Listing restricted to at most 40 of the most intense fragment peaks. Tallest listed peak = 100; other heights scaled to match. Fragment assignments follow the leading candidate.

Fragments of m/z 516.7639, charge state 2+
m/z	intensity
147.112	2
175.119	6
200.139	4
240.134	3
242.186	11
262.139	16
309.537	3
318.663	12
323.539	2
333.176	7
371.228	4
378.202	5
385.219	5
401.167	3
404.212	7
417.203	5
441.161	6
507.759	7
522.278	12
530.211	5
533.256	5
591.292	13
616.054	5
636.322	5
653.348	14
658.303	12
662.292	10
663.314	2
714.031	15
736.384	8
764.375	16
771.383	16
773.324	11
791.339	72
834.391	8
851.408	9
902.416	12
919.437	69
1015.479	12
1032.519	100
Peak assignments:
200.139  int(AK)
242.186  b2
262.139  y2
333.176  y3
371.228  b3
401.167  int(EEAA)
404.212  y4
507.759  precursor-H2O^2
533.256  y5
662.292  y6
771.383  b7
773.324  y7-H2O
791.339  y7
902.416  y8-NH3
919.437  y8
1032.519  precursor
Best match: IKEEEAAKD
Probability correct: 99%
Formula: C43H73N11O18; Precursor error: -0.2 ppm; Bonds covered: 7 of 8; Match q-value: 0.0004; Source protein: DNA (cytosine-5)-methyltransferase 1 (DNMT1, P26358); Protein's organism: Homo sapiens

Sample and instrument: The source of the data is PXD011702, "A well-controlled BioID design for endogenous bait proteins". Source organism: Homo sapiens. HCT116 cells, doxorubicin 1 µM and biotin 50 µM for 24 h, RIPA lysis, streptavidin bead enrichment of biotinylated proteins, on-bead trypsin digestion, label-free LC-MS/MS on Q Exactive (HCD). The proteins underwent trypsin digestion. Spectrometer: Q Exactive. Note that fragments of known charge are reported as if singly charged.